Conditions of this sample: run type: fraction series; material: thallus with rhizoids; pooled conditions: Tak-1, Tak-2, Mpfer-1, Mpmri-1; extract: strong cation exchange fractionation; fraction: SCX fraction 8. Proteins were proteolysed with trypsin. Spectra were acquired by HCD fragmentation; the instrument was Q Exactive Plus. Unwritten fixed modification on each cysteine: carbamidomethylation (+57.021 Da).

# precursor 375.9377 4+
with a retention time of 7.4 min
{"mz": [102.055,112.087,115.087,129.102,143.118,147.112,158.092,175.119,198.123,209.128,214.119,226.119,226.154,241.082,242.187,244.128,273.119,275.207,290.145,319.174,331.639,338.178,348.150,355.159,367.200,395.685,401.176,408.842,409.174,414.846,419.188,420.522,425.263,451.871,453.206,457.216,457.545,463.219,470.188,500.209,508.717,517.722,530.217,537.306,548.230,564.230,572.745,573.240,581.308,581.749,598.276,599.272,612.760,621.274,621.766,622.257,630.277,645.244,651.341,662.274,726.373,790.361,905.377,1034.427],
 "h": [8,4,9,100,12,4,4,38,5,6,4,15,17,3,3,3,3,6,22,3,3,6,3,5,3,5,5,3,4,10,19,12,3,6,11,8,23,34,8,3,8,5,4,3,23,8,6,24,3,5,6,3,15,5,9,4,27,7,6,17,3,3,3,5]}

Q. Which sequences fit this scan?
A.
#1 LKPQEDKNEEDR [near certain, 99%]

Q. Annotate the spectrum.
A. 175.119 [y(1)], 290.145 [y(2)], 419.188 [y(3)], 548.230 [y(4)], 662.274 [y(5)], 331.639 [y(5)(2+)], 790.361 [y(6)], 395.685 [y(6)(2+)], 453.206 [y(7)(2+)], 1034.427 [y(8)], 517.722 [y(8)(2+)], 581.749 [y(9)(2+)], 630.277 [y(10)(2+)], 420.522 [y(10)(3+)], 463.219 [y(11)(3+)], 242.187 [b(2)], 158.092 [y(1)-NH3], 273.119 [y(2)-NH3], 401.176 [y(3)-H2O], 530.217 [y(4)-H2O], 645.244 [y(5)-NH3], 508.717 [y(8)-H2O(2+)], 572.745 [y(9)-H2O(2+)], 573.240 [y(9)-NH3(2+)], 621.274 [y(10)-H2O(2+)], 621.766 [y(10)-NH3(2+)], 198.123 [int PQ-CO], 226.119 [int PQ], 226.154 [int KP], 244.128 [int DK], 355.159 [int PQE], 470.188 [int PQED], 102.055 [immonium E], 112.087 [immonium R-NH3]

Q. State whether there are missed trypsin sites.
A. Total missed: 1 (after K7).